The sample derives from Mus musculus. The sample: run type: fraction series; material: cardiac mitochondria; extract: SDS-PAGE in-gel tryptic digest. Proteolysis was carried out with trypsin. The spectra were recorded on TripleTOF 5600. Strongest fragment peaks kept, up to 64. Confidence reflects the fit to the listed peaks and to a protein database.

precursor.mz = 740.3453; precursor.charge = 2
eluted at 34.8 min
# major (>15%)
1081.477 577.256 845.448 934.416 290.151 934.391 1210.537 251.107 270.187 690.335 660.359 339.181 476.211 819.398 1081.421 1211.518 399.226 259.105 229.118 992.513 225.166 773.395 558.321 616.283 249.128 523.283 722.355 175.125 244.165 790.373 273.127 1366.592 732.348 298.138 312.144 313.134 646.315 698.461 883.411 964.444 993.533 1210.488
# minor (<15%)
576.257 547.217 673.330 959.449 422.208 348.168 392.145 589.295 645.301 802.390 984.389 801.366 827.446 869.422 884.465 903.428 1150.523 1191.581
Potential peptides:
1. LGVEFDEITADDR (confident, 99%)
PTMs: none
Chemical formula: C63H98N16O25
Calculated mass: 1478.6889 Da
Precursor error: -8.7 ppm
Explained intensity: 37%
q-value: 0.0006
Source protein: Fatty acid-binding protein, adipocyte (Fabp4, P04117)
Residues: 67-79
Taxon: Mus musculus
Residues whose order the peaks leave open: G2-V3, A10-D11, D12-R13
Assigned peaks: 290.151 y2; 392.145 EFD internal; 399.226 b4; 476.211 y4; 577.256 y5; 690.335 y6; 790.373 b7; 801.366 y7-H2O; 819.398 y7; 903.428 b8; 934.416 y8; 1081.477 y9; 1210.537 y10; 1366.592 y12